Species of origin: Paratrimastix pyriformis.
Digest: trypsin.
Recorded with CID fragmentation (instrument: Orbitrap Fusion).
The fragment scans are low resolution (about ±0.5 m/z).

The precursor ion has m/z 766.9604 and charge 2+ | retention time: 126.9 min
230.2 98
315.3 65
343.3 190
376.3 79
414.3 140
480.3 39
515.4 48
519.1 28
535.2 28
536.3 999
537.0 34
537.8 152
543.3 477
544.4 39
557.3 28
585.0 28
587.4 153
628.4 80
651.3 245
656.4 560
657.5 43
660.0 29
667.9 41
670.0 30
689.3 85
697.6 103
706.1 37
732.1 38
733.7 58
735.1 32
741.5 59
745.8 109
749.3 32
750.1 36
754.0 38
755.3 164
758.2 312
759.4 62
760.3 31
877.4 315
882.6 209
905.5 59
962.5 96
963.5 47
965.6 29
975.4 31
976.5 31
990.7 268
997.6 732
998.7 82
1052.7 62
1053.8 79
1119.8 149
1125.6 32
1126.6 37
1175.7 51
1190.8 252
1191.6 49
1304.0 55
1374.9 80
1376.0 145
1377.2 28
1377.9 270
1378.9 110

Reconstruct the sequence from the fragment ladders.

With a charge of 2+, the precursor at m/z 766.9604 amounts to 1531.906 Da as a neutral molecule.

Series: y; read from: C-terminus; start: water plus a proton (19.018):
y1 376.3: +357.3 = K(+229.16)
y2 536.3: +160.0 = C(+57.02)
y3 651.3: +115.0 = D
y5 877.4: +226.1 = a gap consistent with E + P, or L/I + L/I
y6 990.7: +113.3 = L/I
y7 1119.8: +129.1 = E
y8 1190.8: +71.0 = A
Final y -> MH+: 342.1 = L/I with the terminal +229.16

From a start of one proton (1.007), the b ions read from the N-terminal end:
b1 343.3: +342.3 = L/I with the terminal +229.16
b2 414.3: +71.0 = A
b3 543.3: +129.0 = E
b4 656.4: +113.1 = L/I
b6 882.6: +226.2 = a gap consistent with E + P, or L/I + L/I
b7 997.6: +115.0 = D
Gap from the last b ion to MH+ - H2O: 517.3 = a gap consistent with C(+57.02) + K(+229.16)

What the steps support is [TMT6plex]-LAEL[226.2]DC[Carbamidomethyl]K[TMT6plex]; they leave the rest open. Read L as L or I.

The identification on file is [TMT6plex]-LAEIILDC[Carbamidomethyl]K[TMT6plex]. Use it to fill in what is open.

226.2 Da is IL, whose residues add up to 226.168.
Whole peptide: calculated 1531.905 Da, measured 1531.906.

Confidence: 99%
Annotation: [(376.3, "y1"), (536.3, "y2"), (651.3, "y3"), (877.4, "y5"), (990.7, "y6"), (1119.8, "y7"), (1190.8, "y8"), (343.3, "b1"), (414.3, "b2"), (543.3, "b3"), (656.4, "b4"), (882.6, "b6"), (997.6, "b7"), (315.3, "a1"), (515.4, "a3"), (628.4, "a4"), (758.2, "parent-H2O++"), (544.4, "b3 isotope"), (657.5, "b4 isotope"), (998.7, "b7 isotope"), (1191.6, "y8 isotope")]